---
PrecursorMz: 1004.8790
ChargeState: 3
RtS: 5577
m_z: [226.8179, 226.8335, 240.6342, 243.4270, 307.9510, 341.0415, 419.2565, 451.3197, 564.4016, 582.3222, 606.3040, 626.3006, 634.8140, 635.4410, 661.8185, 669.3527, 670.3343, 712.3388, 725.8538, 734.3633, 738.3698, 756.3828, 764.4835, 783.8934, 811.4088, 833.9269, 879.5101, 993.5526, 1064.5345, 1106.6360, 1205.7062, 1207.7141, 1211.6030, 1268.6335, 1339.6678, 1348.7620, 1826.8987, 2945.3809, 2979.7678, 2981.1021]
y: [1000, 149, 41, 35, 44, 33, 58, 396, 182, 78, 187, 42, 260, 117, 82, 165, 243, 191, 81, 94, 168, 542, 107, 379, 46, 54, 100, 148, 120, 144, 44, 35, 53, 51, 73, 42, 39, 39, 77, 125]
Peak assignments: 419.2565 = b1 | 451.3197 = y1 | 564.4016 = y2 | 582.3222 = b2 | 635.4410 = y3 | 669.3527 = b3 | 738.3698 = b4-H2O | 756.3828 = b4 | 764.4835 = y4 | 879.5101 = y5 | 993.5526 = y6 | 1064.5345 = b7 | 1106.6360 = y7 | 1205.7062 = y8 | 1211.6030 = b8 | 1268.6335 = b9 | 1339.6678 = b10
Proposed peptide: [TMTpro]-NYSSPPNFGAQVVAAVLNDEALK[TMTpro]
P(correct): 99%
Modifications: a TMTpro tag on the N-terminus and a TMTpro tag on K23
Share of listed intensity explained: 43%
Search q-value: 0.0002
Neutral mass: 3011.615 Da
Order taken from the database: P5-N7, Q11-A15

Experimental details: Digestion protease: trypsin. The instrument used was Orbitrap Fusion Lumos.